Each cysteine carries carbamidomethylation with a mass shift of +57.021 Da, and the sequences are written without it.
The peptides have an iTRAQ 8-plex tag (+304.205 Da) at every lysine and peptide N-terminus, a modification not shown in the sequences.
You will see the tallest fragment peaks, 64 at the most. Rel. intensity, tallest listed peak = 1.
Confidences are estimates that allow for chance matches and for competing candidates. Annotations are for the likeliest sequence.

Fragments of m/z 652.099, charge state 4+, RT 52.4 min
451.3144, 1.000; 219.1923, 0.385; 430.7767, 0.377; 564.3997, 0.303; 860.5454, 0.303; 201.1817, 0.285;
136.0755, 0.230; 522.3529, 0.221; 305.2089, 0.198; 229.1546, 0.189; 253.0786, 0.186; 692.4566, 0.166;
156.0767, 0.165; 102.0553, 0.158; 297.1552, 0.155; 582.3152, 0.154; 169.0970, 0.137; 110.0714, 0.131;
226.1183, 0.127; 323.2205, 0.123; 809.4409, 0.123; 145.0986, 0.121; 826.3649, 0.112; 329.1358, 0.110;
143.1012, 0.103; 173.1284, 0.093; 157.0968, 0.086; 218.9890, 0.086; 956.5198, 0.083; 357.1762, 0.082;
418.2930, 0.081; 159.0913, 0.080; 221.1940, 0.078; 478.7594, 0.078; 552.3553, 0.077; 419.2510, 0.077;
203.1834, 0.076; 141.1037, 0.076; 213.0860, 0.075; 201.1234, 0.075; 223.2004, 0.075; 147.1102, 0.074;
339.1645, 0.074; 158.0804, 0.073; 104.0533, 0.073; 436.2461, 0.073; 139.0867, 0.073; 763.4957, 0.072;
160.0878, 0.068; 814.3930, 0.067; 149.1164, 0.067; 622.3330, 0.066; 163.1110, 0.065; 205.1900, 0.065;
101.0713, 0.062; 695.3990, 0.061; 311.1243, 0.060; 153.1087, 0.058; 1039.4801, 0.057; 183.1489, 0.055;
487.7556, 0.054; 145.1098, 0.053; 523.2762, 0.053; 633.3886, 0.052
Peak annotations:
| m/z | ion |
|---|---|
| 101.07 | immonium Q |
| 102.06 | immonium E |
| 136.08 | immonium Y |
| 305.21 | tag ion |
| 419.25 | b(1) |
| 451.31 | y(1) |
| 522.35 | y(2) |
| 582.32 | b(2) |
| 633.39 | y(3)-NH3 |
| 695.40 | b(3) |
| 809.44 | b(4) |
Sequences that fit:
1. NYINFVNSLAGAEEEQAK (confidence 90%)
Elemental formula: C101[13C]14H181N29[15N]2O37; Share of listed intensity explained: 28%; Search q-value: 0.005; Order not shown by the fragments: F5-Q16

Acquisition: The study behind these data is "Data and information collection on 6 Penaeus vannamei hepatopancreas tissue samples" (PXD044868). The sample originates from Penaeus vannamei. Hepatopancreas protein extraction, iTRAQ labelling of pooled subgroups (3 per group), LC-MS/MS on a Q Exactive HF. Sample details: material: hepatopancreas; treatment: white spot syndrome virus infection; time: 12 h post infection. The digest was prepared with trypsin. The measurements were made on Q Exactive HF.